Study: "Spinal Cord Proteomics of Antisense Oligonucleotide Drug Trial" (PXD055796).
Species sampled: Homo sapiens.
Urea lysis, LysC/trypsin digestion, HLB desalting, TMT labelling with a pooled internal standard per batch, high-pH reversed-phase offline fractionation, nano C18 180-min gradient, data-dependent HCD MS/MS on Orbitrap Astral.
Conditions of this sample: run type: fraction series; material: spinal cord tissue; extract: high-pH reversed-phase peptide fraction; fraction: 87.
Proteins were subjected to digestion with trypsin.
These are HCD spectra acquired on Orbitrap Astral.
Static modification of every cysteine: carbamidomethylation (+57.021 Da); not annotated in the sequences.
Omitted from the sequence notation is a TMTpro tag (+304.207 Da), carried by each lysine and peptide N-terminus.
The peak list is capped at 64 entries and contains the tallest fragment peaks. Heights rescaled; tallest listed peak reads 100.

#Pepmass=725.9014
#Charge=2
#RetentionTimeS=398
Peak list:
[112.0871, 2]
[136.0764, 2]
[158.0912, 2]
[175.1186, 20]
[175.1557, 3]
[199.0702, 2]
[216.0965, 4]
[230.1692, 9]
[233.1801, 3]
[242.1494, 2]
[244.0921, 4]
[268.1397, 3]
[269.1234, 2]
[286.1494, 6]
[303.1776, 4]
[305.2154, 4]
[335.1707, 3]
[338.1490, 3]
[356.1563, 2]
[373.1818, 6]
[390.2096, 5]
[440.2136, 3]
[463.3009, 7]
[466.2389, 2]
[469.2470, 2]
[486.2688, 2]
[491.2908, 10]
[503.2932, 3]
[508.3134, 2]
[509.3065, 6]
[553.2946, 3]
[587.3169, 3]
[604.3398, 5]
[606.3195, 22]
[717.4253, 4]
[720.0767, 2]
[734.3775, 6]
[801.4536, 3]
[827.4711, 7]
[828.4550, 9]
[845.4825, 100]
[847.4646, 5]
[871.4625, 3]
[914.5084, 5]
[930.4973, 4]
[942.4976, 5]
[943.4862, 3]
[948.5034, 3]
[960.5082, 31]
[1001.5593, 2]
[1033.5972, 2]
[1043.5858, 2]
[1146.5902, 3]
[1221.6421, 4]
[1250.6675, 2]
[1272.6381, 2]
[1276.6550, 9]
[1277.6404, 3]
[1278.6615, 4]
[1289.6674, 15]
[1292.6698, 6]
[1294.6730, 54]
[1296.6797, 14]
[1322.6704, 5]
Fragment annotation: 112.0871 -> Imm-R-NH3; 158.0912 -> y1-NH3; 175.1186 -> y1; 216.0965 -> int(SQ); 242.1494 -> int(QL); 244.0921 -> int(DQ); 286.1494 -> y2-NH3; 303.1776 -> y2; 305.2154 -> intact tag; 373.1818 -> y3-NH3; 390.2096 -> y3; 463.3009 -> a1; 486.2688 -> y4-NH3; 491.2908 -> b1; 503.2932 -> y4; 587.3169 -> y5-NH3; 604.3398 -> y5; 606.3195 -> b2; 717.4253 -> y6; 734.3775 -> b3; 827.4711 -> y7-H2O; 828.4550 -> y7-NH3; 845.4825 -> y7; 847.4646 -> b4; 930.4973 -> b5-H2O; 942.4976 -> y8-H2O; 943.4862 -> y8-NH3; 948.5034 -> b5; 960.5082 -> y8; 1043.5858 -> b6-H2O
Likeliest peptide: WDQLTLSQR
Certainty: 0.99
Mods: only the fixed ones | Matched intensity: 61% | Bonds covered: 8 of 8 | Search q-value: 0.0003 | From protein: Metalloproteinase inhibitor 3 (TIMP3, P35625) | Location: 124-132 | Taxon: Homo sapiens | Observed mass: 1449.788 Da